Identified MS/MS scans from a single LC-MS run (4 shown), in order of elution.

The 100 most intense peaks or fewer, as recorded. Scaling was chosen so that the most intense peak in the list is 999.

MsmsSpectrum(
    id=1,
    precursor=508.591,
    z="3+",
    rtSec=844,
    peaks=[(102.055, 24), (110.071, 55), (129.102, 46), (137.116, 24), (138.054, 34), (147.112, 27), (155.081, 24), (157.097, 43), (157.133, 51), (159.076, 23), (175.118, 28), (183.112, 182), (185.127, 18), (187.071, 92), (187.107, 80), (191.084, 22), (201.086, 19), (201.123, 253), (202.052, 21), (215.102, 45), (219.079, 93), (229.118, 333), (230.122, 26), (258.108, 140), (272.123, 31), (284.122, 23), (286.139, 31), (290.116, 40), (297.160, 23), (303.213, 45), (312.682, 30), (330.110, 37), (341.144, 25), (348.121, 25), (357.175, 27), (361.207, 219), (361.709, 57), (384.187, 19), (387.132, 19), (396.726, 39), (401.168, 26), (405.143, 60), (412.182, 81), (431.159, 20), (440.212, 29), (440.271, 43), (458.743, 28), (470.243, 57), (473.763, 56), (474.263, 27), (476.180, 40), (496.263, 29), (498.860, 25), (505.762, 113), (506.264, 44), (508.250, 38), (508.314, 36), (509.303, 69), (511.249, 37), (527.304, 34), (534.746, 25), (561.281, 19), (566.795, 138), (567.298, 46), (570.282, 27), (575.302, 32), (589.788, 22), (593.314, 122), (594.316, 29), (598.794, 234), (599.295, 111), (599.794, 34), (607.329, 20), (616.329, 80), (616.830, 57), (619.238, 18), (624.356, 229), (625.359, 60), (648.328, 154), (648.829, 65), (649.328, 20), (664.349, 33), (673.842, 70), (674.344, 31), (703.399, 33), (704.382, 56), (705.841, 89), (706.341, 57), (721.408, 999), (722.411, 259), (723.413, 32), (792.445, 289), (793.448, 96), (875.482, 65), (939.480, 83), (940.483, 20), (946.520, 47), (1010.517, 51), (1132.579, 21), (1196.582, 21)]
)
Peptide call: LDVGEAM[+15.9949]APPSHRK
Conf.: 99%
Close rivals: n/a
PTMs: oxidation on M7; Intensity explained: 84%; Protein match: Proline-, glutamic acid- and leucine-rich protein 1 (PELP1, Q8IZL8); Protein positions: 499-512; Species: Homo sapiens; Stretches of unproven order: none
Matched peaks:
- 102.055: imm E
- 110.071: imm H
- 129.102: y1-H2O+
- 147.112: y1+
- 157.097: internal-VG
- 159.076: internal-GE-CO
- 187.071: internal-GE
- 187.107: internal-DV-CO
- 191.084: internal-AM[+15.9949]-CO
- 201.086: internal-EA
- 201.123: a2+
- 215.102: internal-DV
- 219.079: internal-AM[+15.9949]
- 229.118: b2+
- 230.122: b2+ isotope
- 258.108: internal-GEA
- 272.123: internal-DVG
- 286.139: internal-VGE
- 290.116: internal-AM[+15.9949]A
- 303.213: y2+
- 312.682: y5++
- 330.110: internal-EAM[+15.9949]-H2O
- 348.121: internal-EAM[+15.9949]
- 357.175: internal-VGEA
- 361.207: y6++
- 361.709: y6++ isotope
- 396.726: y7++
- 401.168: internal-DVGE
- 405.143: internal-GEAM[+15.9949]
- 440.271: y3+
- 470.243: y8++
- 473.763: y9-CH4SO++
- 474.263: y9-CH4SO++ isotope
- 505.762: y9++
- 506.264: y9++ isotope
- 527.304: y4+
- 561.281: y10-H2O++
- 566.795: y11-CH4SO++
- 567.298: y11-CH4SO++ isotope
- 570.282: y10++
- 575.302: internal-PPSHR
- 589.788: y11-H2O++
- 598.794: y11++
- 599.295: y11++ isotope
- 599.794: y11++ 2nd isotope
- 607.329: y5-NH3+
- 616.329: y12-CH4SO++
- 616.830: y12-CH4SO++ isotope
- 624.356: y5+
- 625.359: y5+ isotope
- 648.328: y12++
- 648.829: y12++ isotope
- 649.328: y12++ 2nd isotope
- 673.842: y13-CH4SO++
- 674.344: y13-CH4SO++ isotope
- 703.399: y6-H2O+
- 704.382: y6-NH3+
- 705.841: y13++
- 706.341: y13++ isotope
- 721.408: y6+
- 722.411: y6+ isotope
- 723.413: y6+ 2nd isotope
- 792.445: y7+
- 793.448: y7+ isotope
- 875.482: y8-CH4SO+
- 939.480: y8+
- 940.483: y8+ isotope
- 946.520: y9-CH4SO+
- 1010.517: y9+
- 1132.579: y11-CH4SO+
- 1196.582: y11+

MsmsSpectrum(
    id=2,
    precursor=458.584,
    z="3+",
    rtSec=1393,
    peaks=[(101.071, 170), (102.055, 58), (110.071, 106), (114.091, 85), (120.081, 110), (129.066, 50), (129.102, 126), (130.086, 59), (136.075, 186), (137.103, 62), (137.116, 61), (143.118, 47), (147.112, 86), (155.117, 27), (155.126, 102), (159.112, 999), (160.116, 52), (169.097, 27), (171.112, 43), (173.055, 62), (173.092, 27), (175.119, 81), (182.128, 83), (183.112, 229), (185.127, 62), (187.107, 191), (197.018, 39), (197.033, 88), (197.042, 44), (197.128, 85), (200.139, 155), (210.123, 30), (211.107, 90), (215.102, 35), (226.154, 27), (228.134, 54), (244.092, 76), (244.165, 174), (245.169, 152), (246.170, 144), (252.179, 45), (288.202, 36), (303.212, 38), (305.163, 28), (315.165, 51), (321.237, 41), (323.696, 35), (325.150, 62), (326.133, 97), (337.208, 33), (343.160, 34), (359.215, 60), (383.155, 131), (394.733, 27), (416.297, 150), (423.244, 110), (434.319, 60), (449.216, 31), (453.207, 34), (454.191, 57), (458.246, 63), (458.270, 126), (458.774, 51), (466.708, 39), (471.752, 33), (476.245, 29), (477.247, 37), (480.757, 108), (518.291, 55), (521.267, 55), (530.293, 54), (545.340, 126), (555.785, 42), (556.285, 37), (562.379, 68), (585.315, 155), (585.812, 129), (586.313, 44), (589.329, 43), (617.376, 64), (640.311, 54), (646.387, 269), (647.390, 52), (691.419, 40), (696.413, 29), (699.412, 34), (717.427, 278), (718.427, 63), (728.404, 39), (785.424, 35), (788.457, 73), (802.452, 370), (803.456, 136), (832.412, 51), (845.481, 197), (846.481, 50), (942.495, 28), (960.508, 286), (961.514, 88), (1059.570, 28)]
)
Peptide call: SVQVN[+0.9840]GAATELRK
Conf.: 99%
Close rivals: n/a
PTMs: deamidation on N5; Intensity explained: 53%; Protein match: La-related protein 4B (LARP4B, Q92615); Protein positions: 635-647; Species: Homo sapiens; Stretches of unproven order: S1-V2
Matched peaks:
- 101.071: imm Q
- 102.055: imm E
- 129.066: internal-GA
- 129.102: y1-H2O+
- 130.086: y1-NH3+
- 147.112: y1+
- 159.112: a2+
- 160.116: a2+ isotope
- 169.097: b2-H2O+
- 173.055: internal-N[+0.9840]G
- 173.092: internal-AT
- 187.107: b2+
- 200.139: y3-NH3++
- 215.102: internal-VN[+0.9840]
- 228.134: internal-VQ
- 244.092: internal-N[+0.9840]GA
- 303.212: y2+
- 315.165: b3+
- 323.696: y5++
- 343.160: internal-QVN[+0.9840]
- 359.215: y6++
- 394.733: y7++
- 416.297: y3+
- 423.244: y8++
- 471.752: y9-H2O++
- 480.757: y9++
- 530.293: y10++
- 545.340: y4+
- 585.315: y11-H2O++
- 585.812: y11-H2O++ isotope
- 586.313: y11-H2O++ 2nd isotope
- 646.387: y5+
- 647.390: y5+ isotope
- 699.412: y6-H2O+
- 717.427: y6+
- 718.427: y6+ isotope
- 788.457: y7+
- 845.481: y8+
- 846.481: y8+ isotope
- 942.495: y9-H2O+
- 960.508: y9+
- 961.514: y9+ isotope
- 1059.570: y10+

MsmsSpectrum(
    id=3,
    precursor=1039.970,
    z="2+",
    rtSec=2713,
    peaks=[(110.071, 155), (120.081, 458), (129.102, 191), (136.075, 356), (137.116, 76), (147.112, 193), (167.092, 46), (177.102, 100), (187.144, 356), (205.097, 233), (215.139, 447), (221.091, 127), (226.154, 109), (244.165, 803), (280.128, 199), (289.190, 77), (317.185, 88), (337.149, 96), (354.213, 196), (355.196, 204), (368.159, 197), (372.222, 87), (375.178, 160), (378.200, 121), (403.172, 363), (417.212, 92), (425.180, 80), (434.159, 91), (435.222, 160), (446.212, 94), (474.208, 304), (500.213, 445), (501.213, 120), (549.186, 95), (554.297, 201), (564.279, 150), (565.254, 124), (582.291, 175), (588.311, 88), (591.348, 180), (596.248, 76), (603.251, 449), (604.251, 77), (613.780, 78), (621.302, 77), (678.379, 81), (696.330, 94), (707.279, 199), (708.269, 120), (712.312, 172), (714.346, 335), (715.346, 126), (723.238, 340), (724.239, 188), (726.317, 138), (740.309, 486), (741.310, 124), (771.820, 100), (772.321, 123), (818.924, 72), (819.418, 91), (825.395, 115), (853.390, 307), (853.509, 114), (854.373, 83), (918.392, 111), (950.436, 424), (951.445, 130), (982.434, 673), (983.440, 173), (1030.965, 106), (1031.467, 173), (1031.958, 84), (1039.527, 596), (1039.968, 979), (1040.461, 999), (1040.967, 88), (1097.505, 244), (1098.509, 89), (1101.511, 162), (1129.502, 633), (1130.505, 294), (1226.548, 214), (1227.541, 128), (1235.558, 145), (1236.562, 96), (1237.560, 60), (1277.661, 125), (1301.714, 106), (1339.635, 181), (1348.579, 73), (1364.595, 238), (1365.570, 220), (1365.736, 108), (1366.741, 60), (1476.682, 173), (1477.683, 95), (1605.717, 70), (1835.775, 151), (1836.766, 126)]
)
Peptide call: [-17.0265]-QPGHAEHLEFPSC[+57.0215]SFQPK
Conf.: 99%
Close rivals: n/a
PTMs: cyclisation to pyroglutamate on the N-terminus and carbamidomethylation on C13; Intensity explained: 59%; Protein match: Homeobox protein Hox-B9 (HOXB9, P17482); Protein positions: 38-55; Species: Homo sapiens; Stretches of unproven order: Q1-H4, S12-F15
Matched peaks:
- 110.071: imm H
- 120.081: imm F
- 129.102: y1-H2O+
- 147.112: y1+
- 226.154: y2-H2O+
- 244.165: y2+
- 354.213: y3-H2O+
- 355.196: y3-NH3+
- 372.222: y3+
- 375.178: a4+
- 403.172: b4+
- 446.212: a5+
- 474.208: b5+
- 565.254: b10++
- 588.311: y5-H2O+
- 603.251: b6+
- 604.251: b6+ isotope
- 613.780: b11++
- 707.279: internal-PSC[+57.0215]SFQ
- 712.312: a7+
- 740.309: b7+
- 741.310: b7+ isotope
- 771.820: b14-H2O++
- 772.321: b14-NH3++
- 825.395: a8+
- 853.390: b8+
- 918.392: b16++
- 950.436: y8+
- 951.445: y8+ isotope
- 982.434: b9+
- 983.440: b9+ isotope
- 1030.965: parent-H2O++
- 1031.467: parent-H2O++ isotope
- 1039.968: parent++
- 1040.461: parent++ isotope
- 1040.967: parent++ 2nd isotope
- 1097.505: y9+
- 1098.509: y9+ isotope
- 1101.511: a10+
- 1129.502: b10+
- 1130.505: b10+ isotope
- 1226.548: b11+
- 1339.635: y11+
- 1476.682: y12+
- 1477.683: y12+ isotope
- 1605.717: y13+
- 1835.775: b16+
- 1836.766: b16+ isotope

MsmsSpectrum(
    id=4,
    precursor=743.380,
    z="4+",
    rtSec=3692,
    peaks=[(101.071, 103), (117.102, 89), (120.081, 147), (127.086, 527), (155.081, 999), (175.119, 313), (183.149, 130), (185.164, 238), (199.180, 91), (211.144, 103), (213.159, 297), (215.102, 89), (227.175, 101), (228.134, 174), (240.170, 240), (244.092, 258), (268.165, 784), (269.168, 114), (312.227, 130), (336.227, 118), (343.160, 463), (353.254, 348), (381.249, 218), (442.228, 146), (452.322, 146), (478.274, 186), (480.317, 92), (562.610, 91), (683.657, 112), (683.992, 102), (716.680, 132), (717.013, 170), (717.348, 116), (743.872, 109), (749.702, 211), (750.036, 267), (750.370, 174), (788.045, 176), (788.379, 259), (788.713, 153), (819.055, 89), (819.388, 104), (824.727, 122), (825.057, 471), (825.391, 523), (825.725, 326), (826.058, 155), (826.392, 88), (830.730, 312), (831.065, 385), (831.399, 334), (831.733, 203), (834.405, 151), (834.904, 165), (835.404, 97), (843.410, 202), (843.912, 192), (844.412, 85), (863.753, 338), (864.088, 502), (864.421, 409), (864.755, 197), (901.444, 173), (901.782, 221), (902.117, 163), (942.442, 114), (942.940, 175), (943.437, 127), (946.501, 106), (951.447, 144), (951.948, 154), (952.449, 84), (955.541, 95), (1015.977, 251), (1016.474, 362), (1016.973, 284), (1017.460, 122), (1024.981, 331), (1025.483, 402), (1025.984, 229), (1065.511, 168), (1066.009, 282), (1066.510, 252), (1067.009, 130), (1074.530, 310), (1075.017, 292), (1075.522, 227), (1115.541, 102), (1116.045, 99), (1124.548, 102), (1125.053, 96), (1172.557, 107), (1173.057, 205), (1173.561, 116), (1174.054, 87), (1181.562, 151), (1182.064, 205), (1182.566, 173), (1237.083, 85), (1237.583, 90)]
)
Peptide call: GPLLVQDVVFTDEMAHFDRERIPER at M+1
Conf.: 90%
Close rivals: n/a
PTMs: none; Intensity explained: 83%; Protein match: Catalase (CAT, P04040); Protein positions: 48-72; Species: Homo sapiens; Stretches of unproven order: G1-P2, T11-D12, E13-D18, R19-E24
Matched peaks:
- 101.071: imm Q
- 120.081: imm F
- 127.086: a2+
- 155.081: b2+
- 175.119: y1+
- 183.149: internal-PL-CO
- 185.164: internal-LV-CO
- 199.180: internal-LL-CO
- 211.144: internal-PL
- 213.159: internal-LV
- 215.102: internal-DV
- 227.175: internal-LL
- 228.134: internal-VQ
- 240.170: a3+
- 244.092: internal-QD
- 268.165: b3+
- 269.168: b3+ isotope
- 343.160: internal-VQD
- 353.254: a4+
- 381.249: b4+
- 442.228: internal-VQDV
- 452.322: a5+
- 478.274: y7++
- 480.317: b5+
- 562.610: y13+++
- 683.657: y16+++
- 683.992: y16+++ isotope
- 716.680: y17+++
- 717.013: y17+++ isotope
- 717.348: y17+++ 2nd isotope
- 749.702: y18+++
- 750.036: y18+++ isotope
- 750.370: y18+++ 2nd isotope
- 788.045: y19+++
- 788.379: y19+++ isotope
- 788.713: y19+++ 2nd isotope
- 830.730: y20+++
- 831.065: y20+++ isotope
- 831.399: y20+++ 2nd isotope
- 831.733: y20+++ 3rd isotope
- 834.405: y13-H2O++
- 834.904: y13-H2O++ isotope
- 835.404: y13-H2O++ 2nd isotope
- 843.410: y13++
- 843.912: y13++ isotope
- 844.412: y13++ 2nd isotope
- 863.753: y21+++
- 864.088: y21+++ isotope
- 864.421: y21+++ 2nd isotope
- 864.755: y21+++ 3rd isotope
- 901.444: y22+++
- 901.782: y22+++ isotope
- 902.117: y22+++ 2nd isotope
- 942.442: y15-H2O++
- 942.940: y15-NH3++
- 943.437: y15-NH3++ isotope
- 951.447: y15++
- 951.948: y15++ isotope
- 952.449: y15++ 2nd isotope
- 955.541: y7+
- 1015.977: y16-H2O++
- 1016.474: y16-NH3++
- 1016.973: y16-NH3++ isotope
- 1024.981: y16++
- 1025.483: y16++ isotope
- 1025.984: y16++ 2nd isotope
- 1065.511: y17-H2O++
- 1066.009: y17-NH3++
- 1066.510: y17-NH3++ isotope
- 1067.009: y17-NH3++ 2nd isotope
- 1115.541: y18-NH3++
- 1116.045: y18-NH3++ isotope
- 1172.557: y19-H2O++
- 1173.057: y19-NH3++
- 1173.561: y19-NH3++ isotope
- 1174.054: y19-NH3++ 2nd isotope
- 1181.562: y19++
- 1182.064: y19++ isotope
- 1182.566: y19++ 2nd isotope
- 1237.083: y20-NH3++
- 1237.583: y20-NH3++ isotope

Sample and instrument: organism=Homo sapiens. Experimental condition: strain: HEK293; material: cells; extract: total proteome; method: SILAC labelling; fraction: 01. Peptides were generated by digestion with trypsin. Fragmentation | HCD.